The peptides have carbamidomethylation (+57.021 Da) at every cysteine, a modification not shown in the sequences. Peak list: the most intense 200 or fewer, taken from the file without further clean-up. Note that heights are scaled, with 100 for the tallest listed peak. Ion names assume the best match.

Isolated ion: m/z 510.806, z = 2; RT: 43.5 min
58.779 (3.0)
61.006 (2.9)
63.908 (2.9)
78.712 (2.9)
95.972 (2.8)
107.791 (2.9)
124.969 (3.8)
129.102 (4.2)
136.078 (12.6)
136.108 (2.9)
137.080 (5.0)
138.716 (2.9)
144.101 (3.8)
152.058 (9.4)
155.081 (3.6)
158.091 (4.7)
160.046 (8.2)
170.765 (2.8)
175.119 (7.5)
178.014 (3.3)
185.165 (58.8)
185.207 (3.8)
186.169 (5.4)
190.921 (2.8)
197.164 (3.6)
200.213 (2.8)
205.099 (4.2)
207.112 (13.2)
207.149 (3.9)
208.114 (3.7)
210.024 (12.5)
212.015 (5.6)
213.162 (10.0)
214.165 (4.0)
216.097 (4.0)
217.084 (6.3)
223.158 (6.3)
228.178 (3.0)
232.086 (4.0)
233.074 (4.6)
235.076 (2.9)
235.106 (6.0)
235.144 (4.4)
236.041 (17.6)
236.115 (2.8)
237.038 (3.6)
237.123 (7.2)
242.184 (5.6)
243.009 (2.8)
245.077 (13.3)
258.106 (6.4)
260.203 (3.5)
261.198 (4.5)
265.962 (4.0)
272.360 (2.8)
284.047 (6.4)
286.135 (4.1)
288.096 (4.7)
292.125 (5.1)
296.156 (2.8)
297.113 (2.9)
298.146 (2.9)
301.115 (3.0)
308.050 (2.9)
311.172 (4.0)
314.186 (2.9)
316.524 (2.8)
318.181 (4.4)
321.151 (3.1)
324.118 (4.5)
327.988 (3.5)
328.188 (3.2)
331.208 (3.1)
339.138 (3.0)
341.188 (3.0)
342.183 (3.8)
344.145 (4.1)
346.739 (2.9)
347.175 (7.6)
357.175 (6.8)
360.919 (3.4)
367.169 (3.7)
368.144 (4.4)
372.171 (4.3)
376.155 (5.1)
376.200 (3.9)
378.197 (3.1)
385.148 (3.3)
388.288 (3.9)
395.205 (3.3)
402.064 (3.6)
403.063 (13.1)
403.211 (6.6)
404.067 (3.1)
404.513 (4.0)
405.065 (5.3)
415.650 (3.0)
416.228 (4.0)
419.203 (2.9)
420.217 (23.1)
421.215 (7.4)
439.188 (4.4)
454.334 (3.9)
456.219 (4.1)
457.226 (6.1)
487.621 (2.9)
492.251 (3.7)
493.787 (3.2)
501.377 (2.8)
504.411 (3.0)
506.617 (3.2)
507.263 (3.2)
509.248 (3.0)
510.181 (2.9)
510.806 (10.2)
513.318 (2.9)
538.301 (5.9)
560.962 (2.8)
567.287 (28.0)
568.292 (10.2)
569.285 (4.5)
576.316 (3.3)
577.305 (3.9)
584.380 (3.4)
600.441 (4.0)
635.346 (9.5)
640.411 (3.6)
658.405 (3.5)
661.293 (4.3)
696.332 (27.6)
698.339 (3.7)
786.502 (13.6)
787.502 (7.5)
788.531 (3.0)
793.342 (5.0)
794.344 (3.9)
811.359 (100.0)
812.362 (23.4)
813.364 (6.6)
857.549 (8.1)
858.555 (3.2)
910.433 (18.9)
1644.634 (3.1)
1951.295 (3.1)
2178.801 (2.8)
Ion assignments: 388.29 is y3+; 501.38 is y4+; 600.44 is y5+; 786.50 is y7+; 857.55 is y8+; 235.11 is b2+; 292.13 is b3+; 129.10 is y1-H2O+; 242.18 is y2-H2O+; 207.11 is a2+; 510.81 is p++; 136.08 is immonium Y; 208.11 is a2+ isotope; 787.50 is y7+ isotope; 858.56 is y8+ isotope
Sequences that fit:
  YAGEVIKLK	90%
Chemical formula: C48H81N11O13
Monoisotopic mass: 1019.6015 Da
Explained intensity: 11%
Backbone bonds with an ion: 6 of 8
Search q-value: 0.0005
Protein match: Large ribosomal subunit protein uL6 alpha-beta domain-containing protein (CHLRE_09g415950v5, A8J503)
Protein positions: 189-197
Neutral mass: 1019.597 Da

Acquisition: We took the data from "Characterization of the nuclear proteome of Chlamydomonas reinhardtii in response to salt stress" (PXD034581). In terms of species, the sample is from Chlamydomonas reinhardtii. Conditions of this sample: strain: CC-503 cw92 mt+; material: cells; extract: nuclear proteins; medium: TAP medium; time: 24 h. Digested with trypsin. The mass spectrometer was maXis.